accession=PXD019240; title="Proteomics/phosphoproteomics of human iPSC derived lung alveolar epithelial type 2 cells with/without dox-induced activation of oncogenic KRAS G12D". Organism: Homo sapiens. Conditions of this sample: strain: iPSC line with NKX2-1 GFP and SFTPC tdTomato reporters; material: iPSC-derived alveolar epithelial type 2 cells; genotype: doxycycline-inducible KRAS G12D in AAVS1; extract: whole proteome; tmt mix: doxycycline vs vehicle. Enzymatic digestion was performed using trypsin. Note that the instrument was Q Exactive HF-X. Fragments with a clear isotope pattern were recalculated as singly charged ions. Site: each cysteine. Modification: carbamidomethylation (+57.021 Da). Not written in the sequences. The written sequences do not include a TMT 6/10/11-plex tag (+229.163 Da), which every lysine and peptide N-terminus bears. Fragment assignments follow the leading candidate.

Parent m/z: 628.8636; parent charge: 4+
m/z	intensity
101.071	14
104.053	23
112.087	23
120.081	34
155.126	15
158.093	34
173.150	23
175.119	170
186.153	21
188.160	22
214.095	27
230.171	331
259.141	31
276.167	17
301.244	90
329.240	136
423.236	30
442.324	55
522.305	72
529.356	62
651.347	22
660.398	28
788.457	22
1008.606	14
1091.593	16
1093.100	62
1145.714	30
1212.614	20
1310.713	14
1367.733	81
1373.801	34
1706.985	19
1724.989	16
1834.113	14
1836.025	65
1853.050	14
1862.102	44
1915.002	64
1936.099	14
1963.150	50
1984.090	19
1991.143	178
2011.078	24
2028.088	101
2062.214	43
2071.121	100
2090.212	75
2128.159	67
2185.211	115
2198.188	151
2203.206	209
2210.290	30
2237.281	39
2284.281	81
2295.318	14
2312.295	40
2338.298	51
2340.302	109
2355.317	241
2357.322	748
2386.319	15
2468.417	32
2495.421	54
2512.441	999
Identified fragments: 175.119: y_1, 276.167: y_2, 423.236: y_3, 522.305: y_4, 651.347: y_5, 1008.606: y_6, 1310.713: y_9, 1367.733: y_10, 1724.989: y_11, 1853.050: y_12, 1984.090: y_13, 2071.121: y_14, 329.240: b_1, 442.324: b_2, 529.356: b_3, 660.398: b_4, 788.457: b_5, 1145.714: b_6, 1373.801: b_9, 1862.102: b_11, 1991.143: b_12, 2090.212: b_13, 2237.281: b_14, 158.093: y_1-NH3, 259.141: y_2-NH3, 1706.985: y_11-H2O, 1836.025: y_12-NH3, 301.244: a_1, 1834.113: a_11, 1963.150: a_12, 2062.214: a_13, 2512.441: prec, 101.071: immonium Q, 104.053: immonium M, 112.087: immonium R-NH3, 120.081: immonium F, 230.171: cleaved tag
Suggested sequence: VISMQKGGNMKEVFTR
Confidence: 99%
Runners-up: none close
PTMs: only the fixed ones
Formula: C102[13C]12H193N26[15N]3O29S2
Theoretical neutral mass: 2511.4274 Da
Mass error: -0.8 ppm
Share of listed intensity explained: 56%
Cleavages seen: 14 of 15
Source protein: Creatine kinase B-type (CKB, P12277)
Neutral mass: 2511.425 Da